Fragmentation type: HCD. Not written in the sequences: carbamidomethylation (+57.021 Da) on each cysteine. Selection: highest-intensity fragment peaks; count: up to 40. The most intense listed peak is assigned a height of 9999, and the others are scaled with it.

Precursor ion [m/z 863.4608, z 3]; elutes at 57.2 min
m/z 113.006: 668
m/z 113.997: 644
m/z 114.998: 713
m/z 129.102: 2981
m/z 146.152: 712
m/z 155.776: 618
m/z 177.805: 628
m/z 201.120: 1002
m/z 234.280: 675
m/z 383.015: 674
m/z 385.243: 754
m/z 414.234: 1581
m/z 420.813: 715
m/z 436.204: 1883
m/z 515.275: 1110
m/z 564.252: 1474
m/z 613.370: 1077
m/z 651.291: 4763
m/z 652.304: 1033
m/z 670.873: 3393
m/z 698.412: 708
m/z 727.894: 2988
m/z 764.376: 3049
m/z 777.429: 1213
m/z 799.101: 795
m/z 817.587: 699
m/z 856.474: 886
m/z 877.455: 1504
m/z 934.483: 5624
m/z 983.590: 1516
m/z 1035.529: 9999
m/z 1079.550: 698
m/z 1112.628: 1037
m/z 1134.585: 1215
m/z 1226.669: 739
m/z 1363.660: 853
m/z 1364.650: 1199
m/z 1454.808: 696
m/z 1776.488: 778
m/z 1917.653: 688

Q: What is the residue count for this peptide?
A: Residue count: 24.

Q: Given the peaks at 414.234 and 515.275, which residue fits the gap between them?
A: Gap of 101.041 observed, consistent with residue mass 101.048 for threonine (T).

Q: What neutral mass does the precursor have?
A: Applying (m/z − 1.00728) × 3 yields 2587.361 Da.

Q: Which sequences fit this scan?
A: ADKVTKLQVELDNVTGLLSQSDSK
Confidence: 99%

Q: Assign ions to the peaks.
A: 436.204 y4, 564.252 y5, 651.291 y6, 764.376 y7, 877.455 y8, 934.483 y9, 1035.529 y10, 1134.585 y11, 1363.660 y13, 414.234 b4, 515.275 b5, 983.590 b9, 1112.628 b10, 613.370 b11++, 670.873 b12++, 1454.808 b13, 727.894 b13++, 777.429 b14++, 856.474 b16++, 129.102 y1-H2O, 1079.550 y20-NH3++, 385.243 internal TGLL

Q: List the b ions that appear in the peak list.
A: b4, b5, b9, b10, b11, b12, b13, b14 and b16.

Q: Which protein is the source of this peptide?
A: Myosin-9 (MYH9, P35579), residues 1272 to 1295.

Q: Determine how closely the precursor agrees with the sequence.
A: A theoretical m/z of 863.4641 puts the error at -3.8 ppm.